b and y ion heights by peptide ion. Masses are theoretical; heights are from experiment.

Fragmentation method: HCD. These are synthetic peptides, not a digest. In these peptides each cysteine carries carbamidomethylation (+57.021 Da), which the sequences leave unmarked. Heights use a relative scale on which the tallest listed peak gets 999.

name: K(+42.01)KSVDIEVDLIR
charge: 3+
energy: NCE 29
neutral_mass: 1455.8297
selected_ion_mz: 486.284
| m/z (Th) | I | label |
| :-: | :-: | :-: |
| 175.119 | 130 | y1 |
| 288.203 | 160 | y2 |
| 299.208 | 100 | b2 |
| 300.671 | 120 | b5++ |
| 308.195 | 70 | y5++ |
| 357.213 | 70 | b6++ |
| 386.240 | 30 | b3 |
| 401.287 | 380 | y3 |
| 421.735 | 70 | b7++ |
| 485.308 | 60 | b4 |
| 516.314 | 999 | y4 |
| 600.335 | 719 | b5 |
| 615.382 | 999 | y5 |
| 713.419 | 370 | b6 |
| 744.425 | 440 | y6 |
| 842.462 | 320 | b7 |
| 857.509 | 40 | y7 |
| 1056.557 | 20 | b9 |

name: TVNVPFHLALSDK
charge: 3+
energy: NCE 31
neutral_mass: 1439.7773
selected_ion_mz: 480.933
| m/z (Th) | I | label |
| :-: | :-: | :-: |
| 147.113 | 90 | y1 |
| 201.123 | 290 | b2 |
| 262.140 | 40 | y2 |
| 315.166 | 90 | b3 |
| 349.172 | 80 | y3 |
| 392.222 | 200 | y7++ |
| 462.256 | 30 | y4 |
| 465.756 | 70 | y8++ |
| 514.282 | 999 | y9++ |
| 533.293 | 140 | y5 |
| 563.816 | 100 | y10++ |
| 620.838 | 90 | y11++ |
| 646.377 | 170 | y6 |
| 783.436 | 240 | y7 |
| 930.504 | 120 | y8 |
| 1027.557 | 649 | y9 |

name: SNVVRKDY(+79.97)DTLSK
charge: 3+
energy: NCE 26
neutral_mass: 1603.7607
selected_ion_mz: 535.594
| m/z (Th) | I | label |
| :-: | :-: | :-: |
| 147.113 | 120 | y1 |
| 202.082 | 410 | b2 |
| 234.145 | 100 | y2 |
| 301.151 | 100 | b3 |
| 347.229 | 10 | y3 |
| 400.219 | 40 | b4 |
| 448.277 | 80 | y4 |
| 461.184 | 20 | y7++ |
| 521.740 | 30 | b8++ |
| 525.231 | 40 | y8++ |
| 563.304 | 20 | y5 |
| 579.253 | 120 | b9++ |
| 603.282 | 210 | y9++ |
| 629.777 | 60 | b10++ |
| 652.816 | 809 | y10++ |
| 686.319 | 90 | b11++ |
| 702.350 | 999 | y11++ |
| 729.835 | 110 | b12++ |
| 759.372 | 160 | y12++ |
| 806.333 | 40 | y6 |
| 921.360 | 20 | y7 |

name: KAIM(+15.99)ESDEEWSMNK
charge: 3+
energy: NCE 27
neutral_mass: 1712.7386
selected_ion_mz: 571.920
| m/z (Th) | I | label |
| :-: | :-: | :-: |
| 147.113 | 190 | y1 |
| 200.139 | 60 | b2 |
| 261.156 | 460 | y2 |
| 313.223 | 290 | b3 |
| 333.157 | 290 | y5++ |
| 338.670 | 50 | b6++ |
| 392.196 | 300 | y3 |
| 460.259 | 170 | b4 |
| 479.228 | 949 | y4 |
| 589.301 | 250 | b5 |
| 665.308 | 999 | y5 |
| 676.333 | 170 | b6 |
| 791.360 | 559 | b7 |
| 794.350 | 290 | y6 |
| 920.403 | 559 | b8 |
| 923.393 | 130 | y7 |
| 1049.446 | 539 | b9 |

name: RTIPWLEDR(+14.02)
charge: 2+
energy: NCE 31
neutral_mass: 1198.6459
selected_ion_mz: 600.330
| m/z (Th) | I | label |
| :-: | :-: | :-: |
| 189.135 | 999 | y1 |
| 258.156 | 50 | b2 |
| 304.162 | 759 | y2 |
| 371.240 | 160 | b3 |
| 415.214 | 90 | y6++ |
| 433.204 | 30 | y3 |
| 471.756 | 20 | y7++ |
| 546.288 | 40 | y4 |
| 654.372 | 110 | b5 |
| 732.367 | 30 | y5 |
| 767.456 | 120 | b6 |
| 829.420 | 380 | y6 |
| 896.499 | 529 | b7 |
| 942.504 | 100 | y7 |
| 1011.526 | 769 | b8 |
| 1043.552 | 220 | y8 |

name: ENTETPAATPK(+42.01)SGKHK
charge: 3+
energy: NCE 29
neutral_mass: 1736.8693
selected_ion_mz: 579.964
| m/z (Th) | I | label |
| :-: | :-: | :-: |
| 147.113 | 30 | y1 |
| 244.093 | 60 | b2 |
| 284.172 | 10 | y2 |
| 412.243 | 60 | y7++ |
| 462.767 | 20 | y8++ |
| 498.285 | 30 | y9++ |
| 533.804 | 50 | y10++ |
| 582.330 | 999 | y11++ |
| 632.854 | 549 | y12++ |
| 697.375 | 170 | y13++ |
| 747.899 | 250 | y14++ |
| 804.921 | 20 | y15++ |
| 823.478 | 140 | y7 |
| 924.526 | 30 | y8 |
| 995.563 | 30 | y9 |
| 1163.653 | 30 | y11 |

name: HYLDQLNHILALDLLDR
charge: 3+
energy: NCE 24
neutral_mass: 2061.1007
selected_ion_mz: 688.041
| m/z (Th) | I | label |
| :-: | :-: | :-: |
| 511.246 | 749 | b8++ |
| 567.788 | 999 | b9++ |
| 624.330 | 500 | b10++ |
| 659.849 | 250 | b11++ |
| 815.462 | 250 | y7 |
| 881.497 | 500 | y15++ |
| 928.546 | 749 | y8 |
| 963.028 | 250 | y16++ |

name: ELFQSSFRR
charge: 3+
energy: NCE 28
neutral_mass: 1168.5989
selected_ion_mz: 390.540
| m/z (Th) | I | label |
| :-: | :-: | :-: |
| 175.119 | 50 | y1 |
| 243.134 | 10 | b2 |
| 283.164 | 40 | y4++ |
| 326.680 | 470 | y5++ |
| 390.202 | 20 | b3 |
| 390.709 | 769 | y6++ |
| 464.243 | 999 | y7++ |
| 520.785 | 60 | y8++ |
| 652.353 | 20 | y5 |

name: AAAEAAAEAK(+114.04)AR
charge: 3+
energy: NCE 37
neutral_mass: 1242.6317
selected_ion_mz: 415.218
| m/z (Th) | I | label |
| :-: | :-: | :-: |
| 143.081 | 879 | b2 |
| 175.119 | 380 | y1 |
| 214.119 | 260 | b3 |
| 246.156 | 310 | y2 |
| 280.169 | 30 | y4++ |
| 343.161 | 260 | b4 |
| 380.209 | 20 | y6++ |
| 414.198 | 120 | b5 |
| 485.235 | 50 | b6 |
| 488.294 | 390 | y3 |
| 559.331 | 999 | y4 |
| 688.374 | 689 | y5 |
| 759.411 | 839 | y6 |
| 830.448 | 490 | y7 |
| 901.485 | 360 | y8 |
| 1030.528 | 50 | y9 |

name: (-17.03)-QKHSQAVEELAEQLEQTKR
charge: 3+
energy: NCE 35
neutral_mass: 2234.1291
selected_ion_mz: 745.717
| m/z (Th) | I | label |
| :-: | :-: | :-: |
| 175.119 | 769 | y1 |
| 240.134 | 120 | b2 |
| 266.664 | 30 | y4++ |
| 303.214 | 150 | y2 |
| 331.185 | 70 | y5++ |
| 377.193 | 120 | b3 |
| 381.698 | 70 | b7++ |
| 387.727 | 80 | y6++ |
| 404.262 | 330 | y3 |
| 446.220 | 150 | b8++ |
| 451.756 | 50 | y7++ |
| 464.225 | 120 | b4 |
| 510.741 | 410 | b9++ |
| 516.278 | 150 | y8++ |
| 532.320 | 500 | y4 |
| 551.796 | 100 | y9++ |
| 567.283 | 220 | b10++ |
| 592.284 | 180 | b5 |
| 602.801 | 70 | b11++ |
| 608.338 | 70 | y10++ |
| 661.363 | 999 | y5 |
| 663.321 | 260 | b6 |
| 667.323 | 110 | b12++ |
| 672.859 | 50 | y11++ |
| 737.381 | 80 | y12++ |
| 762.389 | 260 | b7 |
| 774.447 | 809 | y6 |
| 786.915 | 40 | y13++ |
| 822.434 | 80 | y14++ |
| 886.463 | 90 | y15++ |
| 891.432 | 779 | b8 |
| 902.505 | 599 | y7 |
| 929.979 | 60 | y16++ |
| 1020.474 | 829 | b9 |
| 1031.548 | 629 | y8 |
| 1102.585 | 559 | y9 |
| 1133.559 | 150 | b10 |
| 1204.596 | 120 | b11 |
| 1215.669 | 120 | y10 |
| 1333.638 | 70 | b12 |
| 1344.712 | 60 | y11 |
| 1473.754 | 100 | y12 |

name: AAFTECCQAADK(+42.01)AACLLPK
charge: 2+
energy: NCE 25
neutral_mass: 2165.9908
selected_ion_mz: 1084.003
| m/z (Th) | I | label |
| :-: | :-: | :-: |
| 244.166 | 999 | y2 |
| 357.250 | 280 | y3 |
| 391.198 | 70 | b4 |
| 520.240 | 70 | b5 |
| 630.364 | 90 | y5 |
| 701.401 | 230 | y6 |
| 772.439 | 240 | y7 |
| 824.386 | 70 | y14++ |
| 888.908 | 60 | y15++ |
| 939.431 | 180 | y16++ |
| 942.544 | 110 | y8 |
| 1012.966 | 110 | y17++ |
| 1039.397 | 90 | b9 |
| 1057.571 | 330 | y9 |
| 1110.434 | 90 | b10 |
| 1128.608 | 380 | y10 |
| 1199.645 | 490 | y11 |
| 1225.461 | 60 | b11 |
| 1327.704 | 70 | y12 |
| 1487.734 | 300 | y13 |
| 1647.765 | 120 | y14 |

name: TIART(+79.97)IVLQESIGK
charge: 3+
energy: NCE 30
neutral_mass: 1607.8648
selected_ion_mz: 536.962
| m/z (Th) | I | label |
| :-: | :-: | :-: |
| 147.113 | 270 | y1 |
| 159.113 | 60 | y3++ |
| 204.134 | 320 | y2 |
| 215.139 | 270 | b2 |
| 312.149 | 70 | b5++ |
| 317.218 | 120 | y3 |
| 387.721 | 80 | y7++ |
| 442.277 | 70 | b4 |
| 533.293 | 430 | y5 |
| 661.352 | 549 | y6 |
| 662.355 | 270 | y11++ |
| 697.874 | 999 | y12++ |
| 774.436 | 709 | y7 |
| 835.444 | 470 | b7 |
| 873.504 | 90 | y8 |
| 948.528 | 130 | b8 |

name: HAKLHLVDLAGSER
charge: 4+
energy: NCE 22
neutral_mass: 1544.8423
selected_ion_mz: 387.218
| m/z (Th) | I | label |
| :-: | :-: | :-: |
| 175.119 | 40 | y1 |
| 196.100 | 30 | y3++ |
| 209.103 | 20 | b2 |
| 224.611 | 40 | y4++ |
| 260.130 | 30 | y5++ |
| 304.162 | 50 | y2 |
| 305.512 | 30 | b8+++ |
| 350.716 | 20 | b6++ |
| 391.194 | 100 | y3 |
| 400.250 | 30 | b7++ |
| 448.215 | 819 | y4 |
| 457.764 | 679 | b8++ |
| 514.306 | 999 | b9++ |
| 519.252 | 100 | y5 |
| 549.825 | 60 | b10++ |
| 578.335 | 20 | b11++ |